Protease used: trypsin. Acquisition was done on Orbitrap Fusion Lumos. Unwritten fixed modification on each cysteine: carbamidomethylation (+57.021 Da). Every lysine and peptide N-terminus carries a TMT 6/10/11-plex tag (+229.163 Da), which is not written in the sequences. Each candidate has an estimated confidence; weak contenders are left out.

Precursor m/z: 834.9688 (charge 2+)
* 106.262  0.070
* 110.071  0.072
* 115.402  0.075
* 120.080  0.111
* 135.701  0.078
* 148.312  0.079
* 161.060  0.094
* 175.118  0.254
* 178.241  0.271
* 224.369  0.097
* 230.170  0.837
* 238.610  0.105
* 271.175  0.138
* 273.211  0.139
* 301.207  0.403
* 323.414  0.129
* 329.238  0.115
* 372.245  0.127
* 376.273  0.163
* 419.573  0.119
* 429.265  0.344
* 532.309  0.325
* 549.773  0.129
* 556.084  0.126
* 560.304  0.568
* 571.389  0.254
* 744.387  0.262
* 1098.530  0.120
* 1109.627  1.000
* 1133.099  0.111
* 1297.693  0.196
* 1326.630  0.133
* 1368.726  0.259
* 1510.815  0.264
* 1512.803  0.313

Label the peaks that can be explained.
y1 = 175.118, y5 = 571.389, y10 = 1109.627, y12 = 1297.693, y13 = 1368.726, b1 = 301.207, b2 = 372.245, b3 = 429.265, b4 = 560.304, b6 = 744.387, y2-NH3 = 271.175, a1 = 273.211, a4 = 532.309, tag ion = 230.170

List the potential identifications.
{"AAGMPSPQEGLLLR": 0.99}

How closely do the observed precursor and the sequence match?
Since the calculated m/z is 834.9689, the error works out to -0.1 ppm.